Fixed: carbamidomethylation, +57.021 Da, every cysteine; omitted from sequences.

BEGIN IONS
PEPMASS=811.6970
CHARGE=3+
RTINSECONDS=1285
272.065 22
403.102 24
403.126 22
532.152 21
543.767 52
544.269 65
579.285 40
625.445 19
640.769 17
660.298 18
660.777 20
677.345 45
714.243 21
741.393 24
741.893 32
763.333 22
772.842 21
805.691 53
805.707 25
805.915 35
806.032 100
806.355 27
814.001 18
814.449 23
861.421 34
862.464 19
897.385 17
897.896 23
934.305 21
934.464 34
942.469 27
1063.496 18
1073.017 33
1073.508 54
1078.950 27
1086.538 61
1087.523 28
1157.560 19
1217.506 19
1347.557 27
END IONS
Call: ECMECLEKPVAPQNDKN(+0.98)EIK
Est. probability: 55%
Runners-up: ECMECLEKPVAPQN(+0.98)DKNEIK (25%)
Localization is not certain.
Observed mass: 2432.069 Da
What each peak is (top candidate):
806.03,precursor-NH3^3+
544.27,y(9)^2+ M+1
1086.54,y(9)
805.69,precursor-H2O^3+
543.77,y(9)^2+
677.35,y(12)^2+
579.29,y(10)^2+
805.92,y(14)^2+
861.42,y(7)
741.89,y(13)^2+ M+1
942.47,y(16)^2+
1347.56,b(11)
403.10,b(3)-H2O
741.39,y(13)^2+
272.07,b(2)-H2O
532.15,b(4)-H2O
934.31,b(7)-H2O
862.46,y(15)^2+
1157.56,y(10)
1063.50,y(18)-H2O^2+

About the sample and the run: Digestion of the proteins employed trypsin. Instrument of acquisition: timsTOF Pro.